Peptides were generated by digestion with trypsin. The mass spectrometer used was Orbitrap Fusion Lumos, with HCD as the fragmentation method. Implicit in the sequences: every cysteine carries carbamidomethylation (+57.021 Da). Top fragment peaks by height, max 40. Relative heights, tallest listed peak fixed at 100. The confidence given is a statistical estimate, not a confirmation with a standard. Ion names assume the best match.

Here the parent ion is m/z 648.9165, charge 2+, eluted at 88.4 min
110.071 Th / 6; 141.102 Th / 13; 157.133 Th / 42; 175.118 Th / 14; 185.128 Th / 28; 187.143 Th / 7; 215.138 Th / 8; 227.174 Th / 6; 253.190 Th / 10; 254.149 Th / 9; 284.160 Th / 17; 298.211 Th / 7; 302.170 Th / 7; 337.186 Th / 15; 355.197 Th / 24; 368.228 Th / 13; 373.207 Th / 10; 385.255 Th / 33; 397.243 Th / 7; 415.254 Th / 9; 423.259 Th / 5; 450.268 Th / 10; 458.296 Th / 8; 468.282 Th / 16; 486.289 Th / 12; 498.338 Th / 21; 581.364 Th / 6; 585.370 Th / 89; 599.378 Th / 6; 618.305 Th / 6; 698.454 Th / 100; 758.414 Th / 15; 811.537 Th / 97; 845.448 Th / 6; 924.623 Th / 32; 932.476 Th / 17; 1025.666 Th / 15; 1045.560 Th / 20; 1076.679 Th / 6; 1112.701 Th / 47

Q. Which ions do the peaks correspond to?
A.
  175.12 y1
  385.26 y3
  498.34 y4
  585.37 y5
  698.45 y6
  811.54 y7
  924.62 y8
  1025.67 y9
  1112.70 y10
  185.13 b2
  373.21 b4
  486.29 b5
  599.38 b6
  368.23 y3-NH3
  254.15 b3-H2O
  355.20 b4-H2O
  468.28 b5-H2O
  581.36 b6-H2O
  157.13 a2
  458.30 a5
  187.14 internal-TL-CO
  215.14 internal-TL
  227.17 internal-LL
  284.16 internal-LST-H2O
  302.17 internal-LST
  415.25 internal-LSTL

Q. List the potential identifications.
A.
  ALSTLLISIPLR 99%

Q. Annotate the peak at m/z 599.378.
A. m/z 599.378 is b6: the first 6 residues (ALSTLL), charge 1+.

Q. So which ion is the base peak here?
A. The ion observed at m/z 698.454 is y6. It represents the last 6 residues (ISIPLR), charge 1+.

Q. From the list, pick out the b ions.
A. b2, b4, b5 and b6.